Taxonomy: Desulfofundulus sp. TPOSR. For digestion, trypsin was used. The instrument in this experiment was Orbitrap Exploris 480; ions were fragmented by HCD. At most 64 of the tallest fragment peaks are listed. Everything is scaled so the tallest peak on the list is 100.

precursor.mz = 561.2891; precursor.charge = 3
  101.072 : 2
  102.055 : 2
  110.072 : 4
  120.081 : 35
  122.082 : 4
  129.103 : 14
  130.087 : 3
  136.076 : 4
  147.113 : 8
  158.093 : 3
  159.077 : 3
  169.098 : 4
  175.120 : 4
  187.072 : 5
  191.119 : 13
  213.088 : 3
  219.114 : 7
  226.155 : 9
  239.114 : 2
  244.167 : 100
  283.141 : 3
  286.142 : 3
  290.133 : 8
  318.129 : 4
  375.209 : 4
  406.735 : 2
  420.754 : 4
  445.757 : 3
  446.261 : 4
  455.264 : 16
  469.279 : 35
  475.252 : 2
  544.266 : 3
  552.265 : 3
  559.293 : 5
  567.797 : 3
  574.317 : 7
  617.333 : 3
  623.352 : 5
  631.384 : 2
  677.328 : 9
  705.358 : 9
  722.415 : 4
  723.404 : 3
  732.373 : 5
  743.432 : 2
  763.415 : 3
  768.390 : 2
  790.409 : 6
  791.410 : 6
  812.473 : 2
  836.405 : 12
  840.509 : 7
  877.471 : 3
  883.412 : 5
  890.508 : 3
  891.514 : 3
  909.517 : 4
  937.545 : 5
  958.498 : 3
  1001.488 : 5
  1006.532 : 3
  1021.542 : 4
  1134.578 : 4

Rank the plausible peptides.
FAETVQEM[+15.9949]VNELKK - almost certain

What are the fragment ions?
m/z 147.11: y1
m/z 631.38: y5
m/z 877.47: y7
m/z 1006.53: y8
m/z 1134.58: y9
m/z 567.80: y9++
m/z 617.33: y10++
m/z 732.37: y12++
m/z 219.11: b2
m/z 129.10: y1-H2O
m/z 130.09: y1-NH3
m/z 191.12: a2
m/z 101.07: immonium Q
m/z 102.06: immonium E
m/z 120.08: immonium F
Another precursor seems to contribute: DAVMMVEAGAK (2+, m/z 561.27): b2 187.07, b3 286.14, y5 475.25, y6 574.32, y7 705.36, y8 836.41